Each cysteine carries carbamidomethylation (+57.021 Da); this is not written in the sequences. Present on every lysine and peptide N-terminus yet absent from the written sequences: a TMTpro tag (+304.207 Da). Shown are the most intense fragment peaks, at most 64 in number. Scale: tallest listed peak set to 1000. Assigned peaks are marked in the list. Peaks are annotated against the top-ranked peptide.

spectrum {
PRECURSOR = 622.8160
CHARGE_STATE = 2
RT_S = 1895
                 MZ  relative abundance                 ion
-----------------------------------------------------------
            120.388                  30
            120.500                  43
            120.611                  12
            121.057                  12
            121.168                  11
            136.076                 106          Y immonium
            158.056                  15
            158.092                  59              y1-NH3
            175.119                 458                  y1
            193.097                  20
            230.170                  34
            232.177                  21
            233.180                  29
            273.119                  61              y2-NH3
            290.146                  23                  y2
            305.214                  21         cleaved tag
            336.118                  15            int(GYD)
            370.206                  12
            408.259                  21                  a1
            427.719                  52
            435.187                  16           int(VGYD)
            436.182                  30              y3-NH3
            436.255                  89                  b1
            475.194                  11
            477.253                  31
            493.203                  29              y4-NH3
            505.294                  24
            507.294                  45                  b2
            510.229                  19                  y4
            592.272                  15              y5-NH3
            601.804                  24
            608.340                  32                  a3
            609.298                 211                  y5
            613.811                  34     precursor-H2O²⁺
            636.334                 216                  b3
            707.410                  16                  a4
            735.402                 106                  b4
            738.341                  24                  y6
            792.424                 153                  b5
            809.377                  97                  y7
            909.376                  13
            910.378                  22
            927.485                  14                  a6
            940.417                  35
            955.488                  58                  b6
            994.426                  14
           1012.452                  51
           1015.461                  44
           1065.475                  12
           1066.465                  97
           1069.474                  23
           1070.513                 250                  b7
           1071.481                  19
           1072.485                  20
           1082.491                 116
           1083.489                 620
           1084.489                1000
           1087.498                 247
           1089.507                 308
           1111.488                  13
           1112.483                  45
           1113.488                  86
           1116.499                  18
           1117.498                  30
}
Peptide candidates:
- MAEVGYDR	almost certain
Mods: only the fixed ones
Formula: C47[13C]7H86N12[15N]2O17S
Calculated monoisotopic mass: 1243.6192 Da
Error: -1.4 ppm
Share of listed intensity explained: 41%
Backbone bonds with an ion: 7 of 7
Measured neutral mass: 1243.617 Da

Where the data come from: Taxonomy: Mus musculus. Conditions of this sample: extract: streptavidin-enriched biotinylated proteins; fraction: fraction 2. Digestion protease: trypsin. Fragmentation was carried out by HCD.